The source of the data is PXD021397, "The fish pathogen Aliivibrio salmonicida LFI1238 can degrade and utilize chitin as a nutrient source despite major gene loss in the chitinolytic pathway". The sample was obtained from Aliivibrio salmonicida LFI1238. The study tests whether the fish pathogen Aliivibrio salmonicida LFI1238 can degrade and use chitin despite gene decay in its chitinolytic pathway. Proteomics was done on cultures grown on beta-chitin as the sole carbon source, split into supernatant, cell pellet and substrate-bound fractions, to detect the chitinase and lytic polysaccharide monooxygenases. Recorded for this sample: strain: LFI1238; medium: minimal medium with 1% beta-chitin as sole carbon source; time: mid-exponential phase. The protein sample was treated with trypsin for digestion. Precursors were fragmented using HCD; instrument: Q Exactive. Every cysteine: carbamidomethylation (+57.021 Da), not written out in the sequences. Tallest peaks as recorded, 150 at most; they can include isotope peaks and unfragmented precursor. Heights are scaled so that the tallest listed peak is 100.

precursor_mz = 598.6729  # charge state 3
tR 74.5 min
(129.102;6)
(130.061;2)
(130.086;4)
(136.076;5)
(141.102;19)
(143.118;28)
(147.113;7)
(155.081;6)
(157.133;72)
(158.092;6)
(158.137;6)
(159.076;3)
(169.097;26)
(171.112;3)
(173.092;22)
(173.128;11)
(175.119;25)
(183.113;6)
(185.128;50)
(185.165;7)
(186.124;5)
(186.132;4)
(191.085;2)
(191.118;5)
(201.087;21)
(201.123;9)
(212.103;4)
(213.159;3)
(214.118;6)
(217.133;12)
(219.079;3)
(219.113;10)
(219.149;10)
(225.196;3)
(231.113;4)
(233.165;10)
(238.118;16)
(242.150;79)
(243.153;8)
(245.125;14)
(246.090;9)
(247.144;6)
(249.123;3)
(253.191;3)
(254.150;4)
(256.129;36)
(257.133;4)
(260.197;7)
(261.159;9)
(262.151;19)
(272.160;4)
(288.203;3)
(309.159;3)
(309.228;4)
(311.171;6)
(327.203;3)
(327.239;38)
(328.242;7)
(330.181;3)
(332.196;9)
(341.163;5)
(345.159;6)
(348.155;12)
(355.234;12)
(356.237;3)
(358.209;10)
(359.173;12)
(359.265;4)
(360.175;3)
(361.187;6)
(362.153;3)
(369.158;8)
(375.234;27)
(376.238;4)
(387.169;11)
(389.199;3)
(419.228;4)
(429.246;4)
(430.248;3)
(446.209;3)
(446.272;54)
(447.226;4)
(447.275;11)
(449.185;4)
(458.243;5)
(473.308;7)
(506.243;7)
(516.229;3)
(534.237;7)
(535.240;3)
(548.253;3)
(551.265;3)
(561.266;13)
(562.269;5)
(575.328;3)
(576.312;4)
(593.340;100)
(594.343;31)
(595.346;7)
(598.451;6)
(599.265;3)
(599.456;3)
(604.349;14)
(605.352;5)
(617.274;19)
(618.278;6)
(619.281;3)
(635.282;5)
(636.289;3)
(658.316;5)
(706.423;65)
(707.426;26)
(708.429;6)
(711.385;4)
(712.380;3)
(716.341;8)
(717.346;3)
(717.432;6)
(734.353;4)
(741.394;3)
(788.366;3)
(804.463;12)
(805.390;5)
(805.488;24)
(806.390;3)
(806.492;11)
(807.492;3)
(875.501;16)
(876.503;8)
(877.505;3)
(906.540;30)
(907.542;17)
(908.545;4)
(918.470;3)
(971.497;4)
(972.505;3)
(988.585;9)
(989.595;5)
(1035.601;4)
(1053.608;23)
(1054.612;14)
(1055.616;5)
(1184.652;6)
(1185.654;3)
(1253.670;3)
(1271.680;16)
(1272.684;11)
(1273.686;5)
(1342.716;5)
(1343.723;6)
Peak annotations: 175.119 (y1 +R); 262.151 (y2 +S); 375.234 (y3 +L); 446.272 (y4 +A); 593.340 (y5 +F); 706.423 (y6 +I); 805.488 (y7 +V); 906.540 (y8 +T); 1053.608 (y9 +F); 1184.652 (y10 +M); 1271.680 (y11 +S); 1342.716 (y12 +A); 185.128 (b2 +AI); 242.150 (b3 +G); 355.234 (b4 +I); 741.394 (b8); 158.092 (y1-NH3); 245.125 (y2-NH3); 358.209 (y3-NH3); 429.246 (y4-NH3); 575.328 (y5-H2O); 576.312 (y5-NH3); 1035.601 (y9-H2O); 1253.670 (y11-H2O); 711.385 (y13-H2O²⁺); 971.497 (b10-H2O); 157.133 (a2); 327.239 (a4); 141.102 (internal PA-CO); 143.118 (internal IG-CO); 159.076 (internal AS); 169.097 (internal PA); 171.112 (internal IG); 173.128 (internal TV-CO); 183.113 (internal TV-H2O); 185.165 (internal VI-CO); 191.085 (internal SM-CO); 191.118 (internal FA-CO); 201.123 (internal TV); 213.159 (internal VI); 219.079 (internal SM); 219.113 (internal FA); 231.113 (internal FT-H2O); 233.165 (internal IF-CO); 238.118 (internal PAS-H2O); 249.123 (internal FT); 254.150 (internal ALS-H2O); 256.129 (internal PAS); 261.159 (internal IF); 272.160 (internal ALS); 332.196 (internal IFA); 387.169 (internal PASM); 419.228 (internal FALS); 534.237 (internal PASMF); 635.282 (internal PASMFT); 158.137 (a2+i); 186.132 (b2+i); 243.153 (b3+i); 257.133 (internal PAS+i); 328.242 (a4+i); 356.237 (b4+i); 376.238 (y3+i); 447.275 (y4+i); 535.240 (internal PASMF+i); 594.343 (y5+i); 595.346 (y5+2i); 636.289 (internal PASMFT+i); 707.426 (y6+i); 708.429 (y6+2i); 806.492 (y7+i); 807.492 (y7+2i); 907.542 (y8+i); 908.545 (y8+2i); 972.505 (b10-H2O+i); 1054.612 (y9+i); 1055.616 (y9+2i); 1185.654 (y10+i); 1272.684 (y11+i); 1273.686 (y11+2i); 1343.723 (y12+i)
Suggested sequence: AIGIPASMFTVIFALSR (firm, 99%)
Modifications: none
Elemental formula: C84H136N20O21S
Calculated mass: 1792.9910 Da
Mass error: +3.3 ppm
Bond coverage: 15 of 16
Protein match: Citrate synthase (gltA, B6EHU9)
Precursor neutral mass: 1792.997 Da
Stretches of unproven order: A1-I2